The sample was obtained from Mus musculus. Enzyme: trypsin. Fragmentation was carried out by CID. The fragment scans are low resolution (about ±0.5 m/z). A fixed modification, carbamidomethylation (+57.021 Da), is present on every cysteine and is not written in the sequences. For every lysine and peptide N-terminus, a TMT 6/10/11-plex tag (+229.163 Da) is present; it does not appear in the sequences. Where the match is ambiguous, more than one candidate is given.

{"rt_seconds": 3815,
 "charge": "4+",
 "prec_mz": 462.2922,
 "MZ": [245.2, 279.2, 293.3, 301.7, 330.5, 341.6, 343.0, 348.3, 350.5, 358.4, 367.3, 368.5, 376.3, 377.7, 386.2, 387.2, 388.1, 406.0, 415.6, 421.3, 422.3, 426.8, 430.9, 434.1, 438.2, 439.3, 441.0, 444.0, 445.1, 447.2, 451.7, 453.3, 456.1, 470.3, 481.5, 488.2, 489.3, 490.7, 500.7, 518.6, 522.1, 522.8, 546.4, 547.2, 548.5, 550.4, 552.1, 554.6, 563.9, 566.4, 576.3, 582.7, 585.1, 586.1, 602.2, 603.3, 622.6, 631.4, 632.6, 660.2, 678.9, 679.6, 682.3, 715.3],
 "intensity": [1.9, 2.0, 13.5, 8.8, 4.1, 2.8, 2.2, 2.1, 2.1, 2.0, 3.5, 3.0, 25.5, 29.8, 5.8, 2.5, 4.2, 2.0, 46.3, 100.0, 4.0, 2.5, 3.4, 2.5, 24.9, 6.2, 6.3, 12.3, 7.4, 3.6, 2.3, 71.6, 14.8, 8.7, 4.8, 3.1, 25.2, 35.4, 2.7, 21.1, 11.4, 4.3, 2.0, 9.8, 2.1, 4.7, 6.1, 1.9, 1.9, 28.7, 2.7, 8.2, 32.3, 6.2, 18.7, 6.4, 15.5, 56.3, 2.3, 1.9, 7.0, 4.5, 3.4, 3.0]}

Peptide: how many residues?
13 residues.

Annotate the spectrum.
| m/z | ion |
|---|---|
| 376.3 | y1 +K |
| 489.3 | y2 +I |
| 602.2 | y3 +L |
| 301.7 | y3 2+ |
| 547.2 | y8 2+ |
| 582.7 | y9 2+ +A |
| 631.4 | y10 2+ +P |
| 421.3 | y10 3+ |
| 470.3 | y11 3+ +F |
| 438.2 | b2 +AH |
| 585.1 | b3 +F |
| 293.3 | b3 2+ |
| 682.3 | b4 +P |
| 566.4 | b9 2+ |
| 415.6 | b10 3+ +I |
| 453.3 | b11 3+ +L |
| 439.3 | b2 M+1 |
| 586.1 | b3 M+1 |
| 603.3 | y3 M+1 |

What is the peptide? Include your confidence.
1. AHFPAALGHILIK 0.99

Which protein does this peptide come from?
Membrane-associated phosphatidylinositol transfer protein 3 (Pitpnm3, Q3UHE1), residues 167 to 179.

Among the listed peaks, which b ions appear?
b2, b3, b4, b9, b10 and b11.